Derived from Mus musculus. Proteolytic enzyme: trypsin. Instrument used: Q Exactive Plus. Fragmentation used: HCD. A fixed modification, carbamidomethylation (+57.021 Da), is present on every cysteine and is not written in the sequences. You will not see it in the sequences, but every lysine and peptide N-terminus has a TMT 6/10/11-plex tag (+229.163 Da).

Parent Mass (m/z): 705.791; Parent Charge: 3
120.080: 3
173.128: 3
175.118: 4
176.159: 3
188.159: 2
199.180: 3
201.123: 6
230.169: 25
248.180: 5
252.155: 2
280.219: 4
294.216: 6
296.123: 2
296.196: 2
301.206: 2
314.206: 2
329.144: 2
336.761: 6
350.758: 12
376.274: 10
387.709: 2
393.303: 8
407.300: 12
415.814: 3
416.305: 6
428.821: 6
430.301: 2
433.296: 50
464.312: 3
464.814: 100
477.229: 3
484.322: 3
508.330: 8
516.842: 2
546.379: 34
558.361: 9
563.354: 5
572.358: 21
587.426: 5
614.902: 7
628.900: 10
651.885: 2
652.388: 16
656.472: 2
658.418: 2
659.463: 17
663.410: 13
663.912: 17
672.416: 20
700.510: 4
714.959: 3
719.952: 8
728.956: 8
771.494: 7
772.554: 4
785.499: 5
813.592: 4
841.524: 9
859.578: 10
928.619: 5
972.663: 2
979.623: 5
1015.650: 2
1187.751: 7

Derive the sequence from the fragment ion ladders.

The precursor sits at m/z 705.791 with charge 3+, so the neutral mass is 2114.351 Da.

Here is the y series, read from the C-terminus and starting from water plus a proton (19.018):
y1 376.274: +357.256 = K(+229.16)
y2 433.296: +57.022 = G
y3 546.379: +113.083 = L/I
y4 659.463: +113.084 = L/I
y6 859.578: +200.115 = a gap, perhaps L/I + S, or T + V
y7 972.663: +113.085 = L/I
y9 1187.751: +215.088 = a gap, perhaps N + T, or Q + S
From the last y ion to the whole peptide (MH+): 927.61 = residues left unassigned

b series | from N-terminus | start H+ (1.007):
b1 587.426: +586.419 = K(+229.16) with the terminal +229.16
b2 700.510: +113.084 = L/I
b3 813.592: +113.082 = L/I
b4 928.619: +115.027 = possibly D
b5 1015.650: +87.031 = S

From b 1015.650, y 972.663 and the neutral mass: 128.05 = Q

Sequence with mass gaps: KLL<gap 115.027>SQL<gap 200.115>LLGK. L is written for L/I.

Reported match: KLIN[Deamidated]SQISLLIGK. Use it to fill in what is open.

N[Deamidated] accounts for the 115.027 gap (calc. 115.027).
SL accounts for the 200.115 gap (calc. 200.116).
Its calculated mass is 2114.365 Da, and the precursor gives 2114.351.

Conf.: 0.99
Ions assigned:
m/z 173.128: int(IS-CO)
m/z 201.123: int(IS)
m/z 230.169: whole tag
m/z 294.216: b1++
m/z 296.196: int(ISL-H2O)
m/z 314.206: int(ISL)
m/z 350.758: b2++
m/z 376.274: y1
m/z 407.300: b3++
m/z 433.296: y2
m/z 464.814: b4++
m/z 508.330: b5++
m/z 546.379: y3
m/z 563.354: b6-H2O++
m/z 572.358: b6++
m/z 587.426: b1
m/z 628.900: b7++
m/z 659.463: y4
m/z 663.410: b8-H2O++
m/z 663.912: b8-H2O++ isotope
m/z 672.416: b8++
m/z 700.510: b2
m/z 719.952: b9-H2O++
m/z 728.956: b9++
m/z 785.499: b10++
m/z 813.592: b3
m/z 859.578: y6
m/z 928.619: b4
m/z 972.663: y7
m/z 1015.650: b5
m/z 1187.751: y9